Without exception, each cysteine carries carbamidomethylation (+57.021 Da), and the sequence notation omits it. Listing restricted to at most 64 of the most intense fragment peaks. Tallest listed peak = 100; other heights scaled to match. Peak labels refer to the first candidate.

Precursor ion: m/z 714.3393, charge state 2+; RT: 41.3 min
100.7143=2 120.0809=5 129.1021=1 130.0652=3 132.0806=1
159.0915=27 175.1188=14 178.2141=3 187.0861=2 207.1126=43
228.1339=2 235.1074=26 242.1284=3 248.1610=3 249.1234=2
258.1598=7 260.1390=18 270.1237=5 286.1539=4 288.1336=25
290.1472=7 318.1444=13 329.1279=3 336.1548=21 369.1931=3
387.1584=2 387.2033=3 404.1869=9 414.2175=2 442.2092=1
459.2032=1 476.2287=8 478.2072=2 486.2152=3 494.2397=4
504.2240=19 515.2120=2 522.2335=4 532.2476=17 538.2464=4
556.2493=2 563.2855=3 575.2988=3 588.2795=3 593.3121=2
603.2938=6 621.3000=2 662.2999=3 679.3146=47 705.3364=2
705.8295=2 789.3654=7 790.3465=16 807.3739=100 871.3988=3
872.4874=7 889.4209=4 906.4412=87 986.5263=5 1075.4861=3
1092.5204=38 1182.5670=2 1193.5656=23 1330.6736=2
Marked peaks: 175.1188 [y1] | 290.1472 [y2] | 404.1869 [y3] | 532.2476 [y4] | 679.3146 [y5] | 807.3739 [y6] | 906.4412 [y7] | 1092.5204 [y8] | 1193.5656 [y9] | 235.1074 [b2] | 336.1548 [b3] | 522.2335 [b4] | 621.3000 [b5] | 387.1584 [y3-17] | 789.3654 [y6-18] | 790.3465 [y6-17] | 889.4209 [y7-17] | 1075.4861 [y8-17] | 538.2464 [y8-17^2+] | 588.2795 [y9-18^2+] | 318.1444 [b3-18] | 504.2240 [b4-18] | 603.2938 [b5-18] | 207.1126 [a2] | 494.2397 [a4] | 593.3121 [a5] | 705.3364 [p-18^2+] | 705.8295 [p-17^2+] | 228.1339 [internal VQ] | 249.1234 [internal FT] | 258.1598 [internal WV-28] | 260.1390 [internal TW-28] | 270.1237 [internal TW-18] | 286.1539 [internal WV] | 288.1336 [internal TW] | 369.1931 [internal TWV-18] | 387.2033 [internal TWV] | 414.2175 [internal WVQ] | 120.0809 [imm F] | 159.0915 [imm W]
Match: SFTWVQFQNDR
Confidence in the match: 99%
Modifications: none | Chemical formula: C65H90N18O19 | Monoisotopic mass: 1426.6630 Da | Precursor error: +0.8 ppm | Matched intensity: 90% | Backbone bonds with an ion: 9 of 10 | Order not fixed by the main ion series: S1-F2

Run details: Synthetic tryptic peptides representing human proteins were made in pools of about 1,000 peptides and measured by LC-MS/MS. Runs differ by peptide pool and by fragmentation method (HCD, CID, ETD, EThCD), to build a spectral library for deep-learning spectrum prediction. Experimental condition: run type: standard; material: synthetic tryptic peptide pool. Data were collected with HCD fragmentation on Orbitrap Fusion ETD. The peptides are synthetic standards.